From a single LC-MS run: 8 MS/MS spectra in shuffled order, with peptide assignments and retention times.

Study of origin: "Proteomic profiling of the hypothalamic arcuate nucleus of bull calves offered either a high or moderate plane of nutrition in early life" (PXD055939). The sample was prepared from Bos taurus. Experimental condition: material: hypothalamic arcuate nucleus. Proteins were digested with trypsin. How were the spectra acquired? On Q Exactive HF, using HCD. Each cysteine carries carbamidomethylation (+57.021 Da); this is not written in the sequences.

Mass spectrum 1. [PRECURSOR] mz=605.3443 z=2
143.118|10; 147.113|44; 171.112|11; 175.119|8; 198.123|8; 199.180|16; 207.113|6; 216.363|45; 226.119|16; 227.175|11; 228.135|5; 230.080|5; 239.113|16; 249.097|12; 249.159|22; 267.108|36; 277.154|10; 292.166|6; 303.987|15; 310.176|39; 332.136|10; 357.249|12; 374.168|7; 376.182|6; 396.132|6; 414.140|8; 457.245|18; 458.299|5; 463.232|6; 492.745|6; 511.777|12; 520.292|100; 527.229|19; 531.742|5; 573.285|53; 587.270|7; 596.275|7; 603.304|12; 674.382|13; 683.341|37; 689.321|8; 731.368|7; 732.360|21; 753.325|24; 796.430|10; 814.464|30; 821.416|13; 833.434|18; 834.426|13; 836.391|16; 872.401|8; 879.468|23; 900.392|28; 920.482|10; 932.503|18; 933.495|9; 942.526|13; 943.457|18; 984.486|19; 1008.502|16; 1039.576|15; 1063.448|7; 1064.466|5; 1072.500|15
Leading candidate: VAPQDLQTPLK
P(correct): 99%
Peaks accounted for:
  143.118 a2
  147.113 y1
  171.112 b2
  357.249 y3
  458.299 y4
  511.777 y9-NH3^2
  520.292 y9^2
  814.464 y7
  942.526 y8
  1039.576 y9
Further peaks fit a co-eluting peptide: HEM(ox)LPEFYK [z=2] - b2 267.108, y2 310.176, y3 457.245, b4 527.229, y5 683.341, b6 753.325, b7 900.392, y7 943.457, b8 1063.448, y8 1072.500
Elution time: 49.1 minutes

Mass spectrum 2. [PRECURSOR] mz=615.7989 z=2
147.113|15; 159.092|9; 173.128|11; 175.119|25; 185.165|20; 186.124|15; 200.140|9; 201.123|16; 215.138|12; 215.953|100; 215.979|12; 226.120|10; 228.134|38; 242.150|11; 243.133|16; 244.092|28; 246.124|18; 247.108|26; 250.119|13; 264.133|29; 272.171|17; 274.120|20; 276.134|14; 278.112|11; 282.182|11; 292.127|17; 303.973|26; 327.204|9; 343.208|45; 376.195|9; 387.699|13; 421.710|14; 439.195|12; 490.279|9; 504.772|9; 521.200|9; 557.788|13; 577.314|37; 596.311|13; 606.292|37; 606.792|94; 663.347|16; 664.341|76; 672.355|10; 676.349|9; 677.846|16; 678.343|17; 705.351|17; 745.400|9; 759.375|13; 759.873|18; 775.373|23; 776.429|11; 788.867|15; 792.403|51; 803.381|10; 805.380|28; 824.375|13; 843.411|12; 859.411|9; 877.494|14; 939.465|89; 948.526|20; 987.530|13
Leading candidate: QYFQSSFPAR
P(correct): 99%
Peaks accounted for:
  175.119 y1
  264.133 a2
  274.120 b2-H2O
  292.127 b2
  343.208 y3
  387.699 y7-H2O^2
  439.195 b3
  490.279 y4
  577.314 y5
  606.792 precursor-H2O^2
  664.341 y6
  775.373 y7-NH3
  792.403 y7
  939.465 y8
Elution time: 53.2 minutes

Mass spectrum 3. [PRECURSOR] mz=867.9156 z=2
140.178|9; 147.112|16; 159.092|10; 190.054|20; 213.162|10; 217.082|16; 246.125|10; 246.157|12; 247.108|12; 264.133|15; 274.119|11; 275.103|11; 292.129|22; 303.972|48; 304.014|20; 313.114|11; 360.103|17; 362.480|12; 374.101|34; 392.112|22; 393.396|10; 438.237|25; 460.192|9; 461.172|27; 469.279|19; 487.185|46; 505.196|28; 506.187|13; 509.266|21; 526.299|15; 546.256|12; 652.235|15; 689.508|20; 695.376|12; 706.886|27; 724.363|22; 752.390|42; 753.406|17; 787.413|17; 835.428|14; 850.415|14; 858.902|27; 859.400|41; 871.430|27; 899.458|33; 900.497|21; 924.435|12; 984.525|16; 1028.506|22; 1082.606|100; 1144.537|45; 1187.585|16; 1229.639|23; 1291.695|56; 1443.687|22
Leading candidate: QYADICLFNTAQYK
P(correct): 99%
Peaks accounted for:
  147.112 y1
  264.133 a2
  274.119 b2-H2O
  275.103 b2-NH3
  292.129 b2
  438.237 y3
  461.172 b4-NH3
  509.266 y4
  724.363 y6
  858.902 precursor-H2O^2
  859.400 precursor-NH3^2
  871.430 y7
  984.525 y8
  1144.537 y9
  1443.687 y12
Elution time: 79.2 minutes

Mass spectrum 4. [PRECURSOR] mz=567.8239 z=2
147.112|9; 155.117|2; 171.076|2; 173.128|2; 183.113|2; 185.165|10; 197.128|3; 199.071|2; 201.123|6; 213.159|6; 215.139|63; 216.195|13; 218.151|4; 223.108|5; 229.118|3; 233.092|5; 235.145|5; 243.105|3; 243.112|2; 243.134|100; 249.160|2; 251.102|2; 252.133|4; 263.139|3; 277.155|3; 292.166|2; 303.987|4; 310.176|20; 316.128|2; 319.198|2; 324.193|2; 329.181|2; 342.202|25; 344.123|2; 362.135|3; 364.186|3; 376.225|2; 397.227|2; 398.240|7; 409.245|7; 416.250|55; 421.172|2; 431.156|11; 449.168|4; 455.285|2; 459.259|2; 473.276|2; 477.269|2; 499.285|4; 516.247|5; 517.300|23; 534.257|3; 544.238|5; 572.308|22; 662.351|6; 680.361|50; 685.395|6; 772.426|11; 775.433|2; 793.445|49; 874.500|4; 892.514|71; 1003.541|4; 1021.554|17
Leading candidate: IEVLYTPTAK
P(correct): 99%
Peaks accounted for:
  147.112 y1
  185.165 int VL-CO
  201.123 y2-NH3
  213.159 int VL
  215.139 a2
  218.151 y2
  229.118 int EV
  243.134 b2
  249.160 int LY-CO
  277.155 int LY
  319.198 y3
  324.193 b3-H2O
  342.202 b3
  376.225 int VLY
  397.227 y7^2
  398.240 y4-H2O
  416.250 y4
  455.285 b4
  477.269 int VLYT
  499.285 y5-H2O
  517.300 y5
  662.351 y6-H2O
  680.361 y6
  775.433 y7-H2O
  793.445 y7
  874.500 y8-H2O
  892.514 y8
  1003.541 y9-H2O
  1021.554 y9
Elution time: 56.1 minutes

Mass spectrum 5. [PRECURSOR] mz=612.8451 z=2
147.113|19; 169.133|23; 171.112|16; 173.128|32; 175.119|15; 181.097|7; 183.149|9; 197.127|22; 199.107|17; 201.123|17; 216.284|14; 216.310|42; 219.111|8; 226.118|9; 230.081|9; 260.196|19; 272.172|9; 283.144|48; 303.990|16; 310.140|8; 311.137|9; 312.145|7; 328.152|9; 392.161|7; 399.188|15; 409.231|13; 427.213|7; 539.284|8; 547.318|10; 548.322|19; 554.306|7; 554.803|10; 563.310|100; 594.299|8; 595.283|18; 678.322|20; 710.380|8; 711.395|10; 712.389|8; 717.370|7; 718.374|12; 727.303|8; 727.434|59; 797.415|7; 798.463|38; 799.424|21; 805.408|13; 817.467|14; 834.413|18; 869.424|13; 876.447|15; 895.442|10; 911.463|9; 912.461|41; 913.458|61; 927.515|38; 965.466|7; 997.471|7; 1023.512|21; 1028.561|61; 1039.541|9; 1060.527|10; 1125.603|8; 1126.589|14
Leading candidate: VPTEAPQLELK
P(correct): 99%
Peaks accounted for:
  147.113 y1
  169.133 a2
  197.127 b2
  260.196 y2
  310.140 int PTE-H2O
  328.152 int PTE
  399.188 int PTEA
  427.213 b4
  554.306 y10-H2O^2
  554.803 y10-NH3^2
  563.310 y10^2
  727.434 y6
  798.463 y7
  927.515 y8
  1028.561 y9
  1125.603 y10
Elution time: 55.7 minutes

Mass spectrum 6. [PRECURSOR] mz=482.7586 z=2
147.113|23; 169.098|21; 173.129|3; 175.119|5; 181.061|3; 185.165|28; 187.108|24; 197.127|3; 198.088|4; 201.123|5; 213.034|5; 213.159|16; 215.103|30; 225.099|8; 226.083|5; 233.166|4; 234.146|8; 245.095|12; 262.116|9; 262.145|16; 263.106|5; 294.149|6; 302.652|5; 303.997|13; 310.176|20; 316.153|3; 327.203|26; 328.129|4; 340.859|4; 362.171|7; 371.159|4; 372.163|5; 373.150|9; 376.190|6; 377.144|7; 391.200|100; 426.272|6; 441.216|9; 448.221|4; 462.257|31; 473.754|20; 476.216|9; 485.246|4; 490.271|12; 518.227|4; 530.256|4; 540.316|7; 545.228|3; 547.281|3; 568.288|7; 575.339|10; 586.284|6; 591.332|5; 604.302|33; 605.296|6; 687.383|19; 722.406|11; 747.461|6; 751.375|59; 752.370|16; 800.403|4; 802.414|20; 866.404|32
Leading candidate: QNFITVDK
P(correct): 99%
Peaks accounted for:
  147.113 y1
  225.099 b2-H2O
  226.083 b2-NH3
  262.145 y2
  316.153 int TVD
  372.163 b3-H2O
  373.150 b3-NH3
  462.257 y4
  473.754 precursor-H2O^2
  485.246 b4-H2O
  575.339 y5
  604.302 b5
  722.406 y6
  800.403 b7-H2O
Further peaks fit a co-eluting peptide: VDFNVPM(ox)K [z=2] - b2 215.103, y2 294.149, b3 362.171, y3 391.200, b4 476.216, y4 490.271, y6 751.375, y7 866.404
Elution time: 42.6 minutes

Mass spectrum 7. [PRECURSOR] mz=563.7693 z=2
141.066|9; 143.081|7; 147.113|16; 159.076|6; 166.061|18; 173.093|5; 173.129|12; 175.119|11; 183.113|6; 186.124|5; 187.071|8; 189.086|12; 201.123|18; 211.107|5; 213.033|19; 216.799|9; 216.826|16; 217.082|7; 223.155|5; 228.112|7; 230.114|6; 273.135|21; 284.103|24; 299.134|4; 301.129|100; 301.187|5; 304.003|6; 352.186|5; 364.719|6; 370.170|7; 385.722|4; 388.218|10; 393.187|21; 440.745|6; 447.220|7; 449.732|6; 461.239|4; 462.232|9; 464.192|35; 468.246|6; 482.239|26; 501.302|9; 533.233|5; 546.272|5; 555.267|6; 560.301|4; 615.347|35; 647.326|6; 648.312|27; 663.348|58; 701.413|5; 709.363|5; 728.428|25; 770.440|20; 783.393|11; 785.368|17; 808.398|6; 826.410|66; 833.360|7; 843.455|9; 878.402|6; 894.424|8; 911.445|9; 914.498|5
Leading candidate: YHYPSNAFK
P(correct): 99%
Peaks accounted for:
  147.113 y1
  273.135 a2
  299.134 int PSN
  301.129 b2
  370.170 int PSNA
  462.232 y4-NH3
  464.192 b3
  482.239 y8^2
  663.348 y6
  808.398 y7-H2O
  826.410 y7
  833.360 b7
Elution time: 34.4 minutes

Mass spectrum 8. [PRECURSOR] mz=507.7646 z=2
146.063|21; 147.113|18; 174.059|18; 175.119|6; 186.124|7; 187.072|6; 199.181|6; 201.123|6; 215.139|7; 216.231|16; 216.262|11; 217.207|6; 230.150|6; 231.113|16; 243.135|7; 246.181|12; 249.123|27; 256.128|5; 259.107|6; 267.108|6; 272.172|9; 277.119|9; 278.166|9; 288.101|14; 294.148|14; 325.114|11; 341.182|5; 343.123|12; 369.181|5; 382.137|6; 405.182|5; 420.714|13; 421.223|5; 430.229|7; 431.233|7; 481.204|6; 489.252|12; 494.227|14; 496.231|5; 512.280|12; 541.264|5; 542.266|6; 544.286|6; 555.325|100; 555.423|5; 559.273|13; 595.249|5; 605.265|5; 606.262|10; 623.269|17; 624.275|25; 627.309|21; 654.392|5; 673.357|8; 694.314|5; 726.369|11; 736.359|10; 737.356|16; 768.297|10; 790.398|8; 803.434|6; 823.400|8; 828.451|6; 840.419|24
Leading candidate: ADSSVPSVPR
P(correct): 99%
Peaks accounted for:
  175.119 y1
  187.072 b2
  272.172 y2
  278.166 y5^2
  343.123 b4-H2O
  555.325 y5
  654.392 y6
  828.451 y8
Elution time: 32.3 minutes